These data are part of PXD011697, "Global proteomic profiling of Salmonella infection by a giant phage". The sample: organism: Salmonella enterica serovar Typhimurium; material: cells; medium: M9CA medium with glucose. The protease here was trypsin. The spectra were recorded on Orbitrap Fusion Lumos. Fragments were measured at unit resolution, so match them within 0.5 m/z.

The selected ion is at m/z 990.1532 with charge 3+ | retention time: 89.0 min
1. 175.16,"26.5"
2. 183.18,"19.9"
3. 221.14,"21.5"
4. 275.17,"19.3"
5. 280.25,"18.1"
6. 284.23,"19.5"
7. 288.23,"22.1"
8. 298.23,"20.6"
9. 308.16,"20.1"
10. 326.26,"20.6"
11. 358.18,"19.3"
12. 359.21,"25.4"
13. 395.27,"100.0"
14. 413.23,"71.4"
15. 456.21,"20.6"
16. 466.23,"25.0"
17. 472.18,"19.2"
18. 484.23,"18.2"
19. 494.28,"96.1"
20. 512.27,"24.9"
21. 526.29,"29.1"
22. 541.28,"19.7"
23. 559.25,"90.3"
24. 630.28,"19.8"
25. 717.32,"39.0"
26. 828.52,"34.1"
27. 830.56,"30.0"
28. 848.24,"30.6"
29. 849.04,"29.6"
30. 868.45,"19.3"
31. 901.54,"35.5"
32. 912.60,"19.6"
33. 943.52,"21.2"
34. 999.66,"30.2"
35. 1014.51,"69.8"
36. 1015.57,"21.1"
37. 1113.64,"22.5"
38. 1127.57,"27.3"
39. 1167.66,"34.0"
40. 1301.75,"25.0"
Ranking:
  [Gln->pyro-Glu]-QTLSVINDQYGAPTGAELLADC[Carbamidomethyl]TAHAIR 90%
Mods: cyclisation to pyroglutamate on the N-terminus and carbamidomethylation on C22 | Formula: C127H202N36O44S | Calculated monoisotopic mass: 2967.4396 Da | Error: -0.6 ppm | Matched intensity: 54% | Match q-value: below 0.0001 | Measured neutral mass: 2967.438 Da | Residues whose order the peaks leave open: Q1-L3, I6-A12, P13-L18, C22-T23, A24-H25
Identified fragments:
175.16,y1
288.23,y2
359.21,y3
284.23,y5++
828.52,y7
943.52,y8
472.18,y8++
1014.51,y9
1127.57,y10
848.24,y16++
326.26,b3
413.23,b4
512.27,b5
308.16,b3-H2O
395.27,b4-H2O
494.28,b5-H2O
298.23,a3
912.60,y18++ or b18-H2O++
1015.57,y9 iso1